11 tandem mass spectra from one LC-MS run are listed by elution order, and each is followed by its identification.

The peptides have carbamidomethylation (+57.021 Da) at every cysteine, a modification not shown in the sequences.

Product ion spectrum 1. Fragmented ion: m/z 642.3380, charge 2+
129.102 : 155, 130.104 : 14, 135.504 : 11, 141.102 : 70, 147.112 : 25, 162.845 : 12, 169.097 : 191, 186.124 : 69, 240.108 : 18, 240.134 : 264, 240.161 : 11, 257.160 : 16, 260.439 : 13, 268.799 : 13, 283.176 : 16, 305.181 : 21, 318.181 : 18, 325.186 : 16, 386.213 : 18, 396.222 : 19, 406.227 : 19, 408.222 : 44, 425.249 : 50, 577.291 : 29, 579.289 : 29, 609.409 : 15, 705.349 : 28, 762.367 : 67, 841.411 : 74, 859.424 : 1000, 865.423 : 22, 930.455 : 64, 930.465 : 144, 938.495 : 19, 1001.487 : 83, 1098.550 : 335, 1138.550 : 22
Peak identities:
y1+	147.112
y3+	305.181
y4+	406.227
y6+	577.291
y8+	705.349
y9+	762.367
y10+	859.424
y11+	930.465
y12+	1001.487
y13+	1098.550
b2+	186.124
b3+	283.176
b5+	425.249
y1-H2O+	129.102
y10-H2O+	841.411
b2-NH3+	169.097
b5-NH3+	408.222
internal-PAA	240.134
y1-H2O+ isotope	130.104
Top hit: GKPAAPGGAGNTGTK
Conf.: 99%
Close rivals: nothing close
Error: -1.2 ppm | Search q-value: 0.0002 | Neutral mass: 1282.661 Da

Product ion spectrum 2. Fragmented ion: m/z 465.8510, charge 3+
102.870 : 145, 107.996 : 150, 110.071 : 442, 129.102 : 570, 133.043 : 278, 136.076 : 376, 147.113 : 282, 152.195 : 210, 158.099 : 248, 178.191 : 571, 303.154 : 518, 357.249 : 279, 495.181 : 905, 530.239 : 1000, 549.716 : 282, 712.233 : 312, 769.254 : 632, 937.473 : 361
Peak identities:
y3+	495.181
y5+	712.233
y6+	769.254
b4+	530.239
imm C(cam)	133.043
Top hit: M[Oxidation]RPEPGGCCCR
Conf.: 90%
Close rivals: nothing close
Error: -0.0 ppm | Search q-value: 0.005 | Neutral mass: 1394.531 Da

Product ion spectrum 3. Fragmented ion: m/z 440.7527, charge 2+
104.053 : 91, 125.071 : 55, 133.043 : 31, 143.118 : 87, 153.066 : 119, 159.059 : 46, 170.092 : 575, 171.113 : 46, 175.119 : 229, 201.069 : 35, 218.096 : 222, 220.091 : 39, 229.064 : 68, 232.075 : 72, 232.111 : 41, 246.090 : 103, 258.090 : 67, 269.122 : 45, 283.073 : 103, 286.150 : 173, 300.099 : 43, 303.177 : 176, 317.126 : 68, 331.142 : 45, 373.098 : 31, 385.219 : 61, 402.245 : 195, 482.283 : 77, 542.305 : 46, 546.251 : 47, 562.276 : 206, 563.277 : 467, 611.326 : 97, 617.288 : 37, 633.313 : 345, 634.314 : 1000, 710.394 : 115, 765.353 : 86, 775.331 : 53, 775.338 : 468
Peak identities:
y1+	175.119
y4+	482.283
y5+	611.326
y6+	710.394
b2+	171.113
a2+	143.118
Top hit: AVVEAVHR
Conf.: 90%
Close rivals: nothing close
Error: -2.0 ppm | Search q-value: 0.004 | Neutral mass: 879.491 Da

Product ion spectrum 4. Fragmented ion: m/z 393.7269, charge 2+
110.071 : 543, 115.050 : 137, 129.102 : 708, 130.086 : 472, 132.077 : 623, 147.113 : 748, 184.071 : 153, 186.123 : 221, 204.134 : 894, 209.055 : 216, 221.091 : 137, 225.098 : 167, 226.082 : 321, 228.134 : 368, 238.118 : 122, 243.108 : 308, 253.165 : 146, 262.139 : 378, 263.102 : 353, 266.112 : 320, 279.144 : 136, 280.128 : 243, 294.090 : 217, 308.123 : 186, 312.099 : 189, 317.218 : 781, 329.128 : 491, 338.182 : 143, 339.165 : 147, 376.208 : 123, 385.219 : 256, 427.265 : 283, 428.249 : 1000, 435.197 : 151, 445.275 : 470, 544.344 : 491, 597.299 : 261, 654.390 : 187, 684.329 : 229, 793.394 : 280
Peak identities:
y1+	147.113
y2+	204.134
y3+	317.218
y4+	445.275
y5+	544.344
b2+	243.108
y1-H2O+	129.102
y1-NH3+	130.086
y2-H2O+	186.123
y4-H2O+	427.265
y4-NH3+	428.249
b2-H2O+	225.098
b2-NH3+	226.082
internal-QV	228.134
Top hit: NQVQLGK
Conf.: 99%
Close rivals: nothing close
Error: -0.4 ppm | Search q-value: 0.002 | Neutral mass: 785.439 Da

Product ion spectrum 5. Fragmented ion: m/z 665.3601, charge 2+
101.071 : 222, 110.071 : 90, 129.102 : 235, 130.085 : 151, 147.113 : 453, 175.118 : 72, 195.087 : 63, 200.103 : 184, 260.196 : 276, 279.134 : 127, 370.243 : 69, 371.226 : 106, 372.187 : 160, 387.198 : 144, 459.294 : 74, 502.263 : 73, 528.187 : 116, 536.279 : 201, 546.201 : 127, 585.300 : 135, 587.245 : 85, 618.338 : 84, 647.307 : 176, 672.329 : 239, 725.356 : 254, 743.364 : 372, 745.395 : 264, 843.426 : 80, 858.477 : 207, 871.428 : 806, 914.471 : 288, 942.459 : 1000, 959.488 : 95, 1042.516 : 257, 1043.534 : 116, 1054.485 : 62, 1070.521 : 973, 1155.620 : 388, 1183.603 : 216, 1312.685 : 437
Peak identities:
y1+	147.113
y2+	260.196
y4+	459.294
b5+	585.300
b6+	672.329
b7+	743.364
b7++	372.187
b8+	871.428
b9+	942.459
b10+	1070.521
b11+	1183.603
y1-H2O+	129.102
y1-NH3+	130.085
y3-H2O+	370.243
y3-NH3+	371.226
b7-H2O+	725.356
a8+	843.426
a9+	914.471
internal-AQ	200.103
imm Q	101.071
Top hit: RGELESAQAQIK
Conf.: 99%
Close rivals: nothing close
Error: +0.6 ppm | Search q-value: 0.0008 | Neutral mass: 1328.706 Da

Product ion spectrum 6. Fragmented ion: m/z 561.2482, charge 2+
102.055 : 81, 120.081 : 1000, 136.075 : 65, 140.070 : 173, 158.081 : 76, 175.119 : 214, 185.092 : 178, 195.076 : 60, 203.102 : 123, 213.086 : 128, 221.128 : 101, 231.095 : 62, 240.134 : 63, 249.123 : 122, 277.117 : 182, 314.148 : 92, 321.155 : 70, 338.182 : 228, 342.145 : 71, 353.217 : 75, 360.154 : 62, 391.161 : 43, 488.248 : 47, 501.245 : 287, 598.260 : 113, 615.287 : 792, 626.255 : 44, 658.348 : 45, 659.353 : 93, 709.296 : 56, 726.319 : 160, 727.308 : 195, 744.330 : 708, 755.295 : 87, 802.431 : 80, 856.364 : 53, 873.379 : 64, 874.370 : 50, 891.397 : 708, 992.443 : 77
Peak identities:
y1+	175.119
y2+	338.182
y3+	501.245
y4+	615.287
y5+	744.330
y6+	891.397
y7+	992.443
b2+	231.095
y2-NH3+	321.155
y4-NH3+	598.260
y5-H2O+	726.319
y5-NH3+	727.308
y6-NH3+	874.370
b2-H2O+	213.086
b3-H2O+	360.154
a1+	102.055
a2+	203.102
internal-TF-CO	221.128
internal-TF	249.123
internal-FE	277.117
internal-FEN	391.161
imm F	120.081
imm Y	136.075
Top hit: ETFENYYR
Conf.: 99%
Close rivals: nothing close
Error: -0.6 ppm | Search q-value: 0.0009 | Neutral mass: 1120.482 Da

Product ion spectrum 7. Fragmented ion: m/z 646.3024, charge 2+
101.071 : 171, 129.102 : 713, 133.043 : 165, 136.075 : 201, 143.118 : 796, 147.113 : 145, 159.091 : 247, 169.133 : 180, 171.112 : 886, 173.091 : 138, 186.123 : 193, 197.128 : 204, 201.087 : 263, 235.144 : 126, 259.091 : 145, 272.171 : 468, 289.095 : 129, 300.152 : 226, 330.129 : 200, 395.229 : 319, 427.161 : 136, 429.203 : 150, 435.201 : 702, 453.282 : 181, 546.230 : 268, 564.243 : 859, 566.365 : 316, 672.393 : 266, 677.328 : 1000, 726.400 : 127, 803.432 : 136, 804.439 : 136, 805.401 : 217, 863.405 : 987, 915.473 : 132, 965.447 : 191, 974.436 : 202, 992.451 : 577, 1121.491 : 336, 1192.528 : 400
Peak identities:
y1+	147.113
y3+	435.201
y4+	564.243
y5+	677.328
y6+	863.405
y7+	992.451
y8+	1121.491
y9+	1192.528
b2+	171.112
b3+	300.152
y1-H2O+	129.102
y4-H2O+	546.230
y7-H2O+	974.436
a2+	143.118
internal-AE-CO	173.091
internal-AE	201.087
internal-EE	259.091
internal-CQ	289.095
internal-AEE	330.129
imm Q	101.071
imm C(cam)	133.043
imm W	159.091
Top hit: VAEEWLECQK
Conf.: 99%
Close rivals: nothing close
Error: -0.9 ppm | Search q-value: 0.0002 | Neutral mass: 1290.590 Da

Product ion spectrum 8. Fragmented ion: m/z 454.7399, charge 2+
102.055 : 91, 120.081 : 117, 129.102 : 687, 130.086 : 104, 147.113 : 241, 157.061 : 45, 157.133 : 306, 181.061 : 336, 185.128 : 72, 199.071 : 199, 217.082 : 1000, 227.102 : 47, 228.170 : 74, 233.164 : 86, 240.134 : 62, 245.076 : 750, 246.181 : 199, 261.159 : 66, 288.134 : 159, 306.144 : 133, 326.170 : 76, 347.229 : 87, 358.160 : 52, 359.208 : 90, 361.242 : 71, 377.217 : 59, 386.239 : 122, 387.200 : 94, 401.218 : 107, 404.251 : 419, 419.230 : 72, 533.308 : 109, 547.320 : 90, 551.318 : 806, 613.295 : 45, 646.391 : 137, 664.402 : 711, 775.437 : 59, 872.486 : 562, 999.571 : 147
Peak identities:
y1+	147.113
y2+	246.181
y3+	347.229
y4+	404.251
y5+	551.318
y6+	664.402
b2+	245.076
b3+	358.160
y1-H2O+	129.102
y1-NH3+	130.086
y2-H2O+	228.170
y4-H2O+	386.239
y5-H2O+	533.308
y6-H2O+	646.391
y7-H2O+	775.437
a2+	217.082
internal-LF-CO	233.164
internal-LF	261.159
internal-FGT-H2O	288.134
internal-FGT	306.144
internal-LFGT	419.230
imm E	102.055
imm F	120.081
Top hit: DELFGTVK
Conf.: 99%
Close rivals: nothing close
Error: +0.2 ppm | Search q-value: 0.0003 | Neutral mass: 907.465 Da

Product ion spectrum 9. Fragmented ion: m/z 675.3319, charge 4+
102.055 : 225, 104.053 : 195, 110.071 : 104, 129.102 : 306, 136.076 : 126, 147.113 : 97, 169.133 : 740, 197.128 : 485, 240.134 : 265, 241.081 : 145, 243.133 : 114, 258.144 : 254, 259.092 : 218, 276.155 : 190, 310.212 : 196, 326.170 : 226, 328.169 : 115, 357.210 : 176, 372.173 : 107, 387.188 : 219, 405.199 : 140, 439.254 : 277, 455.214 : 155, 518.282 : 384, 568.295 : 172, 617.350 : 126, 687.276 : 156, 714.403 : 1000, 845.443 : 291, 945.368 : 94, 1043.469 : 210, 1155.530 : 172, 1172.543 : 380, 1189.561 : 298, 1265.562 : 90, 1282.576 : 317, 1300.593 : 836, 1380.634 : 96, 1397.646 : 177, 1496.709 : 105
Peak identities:
y1+	147.113
y2+	276.155
y3+	405.199
y4+	518.282
y5+	617.350
y6+	714.403
y7+	845.443
b2+	258.144
b3+	357.210
b9+	1172.543
b10+	1300.593
b11+	1397.646
b12+	1496.709
y1-H2O+	129.102
y3-H2O+	387.188
b2-H2O+	240.134
b10-H2O+	1282.576
a1+	102.055
internal-PV-CO	169.133
internal-PV	197.128
internal-EE-H2O	241.081
internal-LE	243.133
internal-EE	259.092
internal-PVL	310.212
internal-PVE	326.170
internal-VMP	328.169
internal-PVLE	439.254
internal-PVEE	455.214
internal-PVLEE	568.295
imm M	104.053
imm H	110.071
imm Y	136.076
Top hit: EKVWAHYEEQPVEEVMPVLEEK
Conf.: 99%
Close rivals: nothing close
Error: -0.4 ppm | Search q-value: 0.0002 | Neutral mass: 2697.298 Da

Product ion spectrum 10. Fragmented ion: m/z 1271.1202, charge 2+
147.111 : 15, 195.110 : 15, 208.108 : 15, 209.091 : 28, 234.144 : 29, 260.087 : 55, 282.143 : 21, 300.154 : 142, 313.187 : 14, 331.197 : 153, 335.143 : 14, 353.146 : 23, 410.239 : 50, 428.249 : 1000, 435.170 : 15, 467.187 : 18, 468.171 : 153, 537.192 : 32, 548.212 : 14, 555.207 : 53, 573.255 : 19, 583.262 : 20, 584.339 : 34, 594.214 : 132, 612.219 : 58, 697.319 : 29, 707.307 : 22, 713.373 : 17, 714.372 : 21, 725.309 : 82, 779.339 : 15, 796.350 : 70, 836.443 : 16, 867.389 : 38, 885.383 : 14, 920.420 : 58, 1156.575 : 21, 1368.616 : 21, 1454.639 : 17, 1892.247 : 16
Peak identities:
y1+	147.111
y2+	234.144
y3+	331.197
y4+	428.249
y6+	584.339
y7+	713.373
y11+	1156.575
y14++	714.372
y3-H2O+	313.187
y4-H2O+	410.239
b2-H2O+	208.108
b2-NH3+	209.091
b4-NH3+	353.146
b5-H2O+	467.187
b5-NH3+	468.171
b6-NH3+	555.207
b7-NH3+	612.219
b8-NH3+	725.309
b9-NH3+	796.350
b10-NH3+	867.389
b15-NH3+	1368.616
internal-PP	195.110
internal-SGD	260.087
internal-PPS	282.143
internal-LEG	300.154
Top hit: QPSGDSGLAAETSAISQDLEGVPPSK
Conf.: 90%
Close rivals: nothing close
Error: +0.6 ppm | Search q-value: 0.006 | Neutral mass: 2540.226 Da

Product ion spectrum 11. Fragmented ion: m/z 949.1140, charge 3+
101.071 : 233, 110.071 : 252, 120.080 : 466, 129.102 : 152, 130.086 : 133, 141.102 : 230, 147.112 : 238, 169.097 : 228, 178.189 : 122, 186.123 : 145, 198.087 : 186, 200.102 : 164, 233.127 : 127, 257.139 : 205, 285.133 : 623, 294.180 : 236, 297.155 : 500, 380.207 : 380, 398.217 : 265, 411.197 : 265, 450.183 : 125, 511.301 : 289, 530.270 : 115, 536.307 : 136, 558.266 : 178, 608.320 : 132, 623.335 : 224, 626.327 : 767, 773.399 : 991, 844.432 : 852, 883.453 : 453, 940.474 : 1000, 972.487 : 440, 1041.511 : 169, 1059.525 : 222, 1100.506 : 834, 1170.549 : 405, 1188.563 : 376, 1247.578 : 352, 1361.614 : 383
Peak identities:
y1+	147.112
y2+	294.180
y4+	536.307
y5+	623.335
y7+	883.453
y8+	940.474
y9+	1100.506
y10+	1247.578
y11+	1361.614
b2+	285.133
b3+	398.217
b4+	511.301
b5+	626.327
b6+	773.399
b7+	844.432
b8+	972.487
b9+	1059.525
b10+	1188.563
y1-H2O+	129.102
y1-NH3+	130.086
b3-H2O+	380.207
b5-H2O+	608.320
b9-H2O+	1041.511
b10-H2O+	1170.549
a2+	257.139
internal-PA-CO	141.102
internal-PA	169.097
internal-AQ	200.102
internal-PAQ	297.155
internal-PAQN	411.197
internal-PAQNF	558.266
imm Q	101.071
imm H	110.071
imm F	120.080
Top hit: HFLLDFAQSEPAQNFCGPYSELFK
Conf.: 99%
Close rivals: nothing close
Error: -0.6 ppm | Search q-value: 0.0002 | Neutral mass: 2844.320 Da

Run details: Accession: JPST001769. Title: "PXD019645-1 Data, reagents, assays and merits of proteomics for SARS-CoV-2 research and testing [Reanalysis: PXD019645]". The sample was digested using trypsin. Instrument = Orbitrap Fusion Lumos.